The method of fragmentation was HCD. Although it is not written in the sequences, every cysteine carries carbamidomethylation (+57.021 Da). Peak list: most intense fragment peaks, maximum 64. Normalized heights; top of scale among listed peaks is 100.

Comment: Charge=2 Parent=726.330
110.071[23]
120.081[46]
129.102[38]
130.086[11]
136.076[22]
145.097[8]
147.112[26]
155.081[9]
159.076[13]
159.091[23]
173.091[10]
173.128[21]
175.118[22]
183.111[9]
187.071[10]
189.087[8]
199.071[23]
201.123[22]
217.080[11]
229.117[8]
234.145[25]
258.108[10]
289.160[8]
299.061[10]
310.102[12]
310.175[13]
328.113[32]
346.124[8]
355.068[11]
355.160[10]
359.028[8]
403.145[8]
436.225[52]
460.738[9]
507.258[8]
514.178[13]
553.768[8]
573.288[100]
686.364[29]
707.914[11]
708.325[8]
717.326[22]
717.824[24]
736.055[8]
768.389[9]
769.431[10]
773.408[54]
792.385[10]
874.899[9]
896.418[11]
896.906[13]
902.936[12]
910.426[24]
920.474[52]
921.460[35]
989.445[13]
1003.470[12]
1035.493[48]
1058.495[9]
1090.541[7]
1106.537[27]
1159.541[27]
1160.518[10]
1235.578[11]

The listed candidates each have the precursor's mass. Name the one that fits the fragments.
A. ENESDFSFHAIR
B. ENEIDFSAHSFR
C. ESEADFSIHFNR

ESEADFSIHFNR (C). Matches among the b and y ions: 1 for A, 1 for B and 14 for C.

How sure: 0.99
Assigned peaks:
* 573.288 = y4
* 773.408 = y6
* 436.225 = y3
* 920.474 = y7
* 1035.493 = y8
* 120.081 = immonium F
* 328.113 = b3-H2O
* 686.364 = y5
* 1106.537 = y9
* 717.824 = p-NH3²⁺
* 110.071 = immonium H
* 199.071 = b2-H2O
* 175.118 = y1
* 201.123 = int(SI)
* 717.326 = p-H2O²⁺
* 173.128 = int(SI-CO)
* 159.076 = int(AD-CO)
* 514.178 = b5-H2O
* 1235.578 = y10
* 217.080 = b2
* 187.071 = int(AD)
* 183.111 = int(SI-H2O)
* 460.738 = y7²⁺
* 553.768 = y9²⁺
* 289.160 = y2
* 189.087 = a2
* 403.145 = int(SEAD)
* 346.124 = b3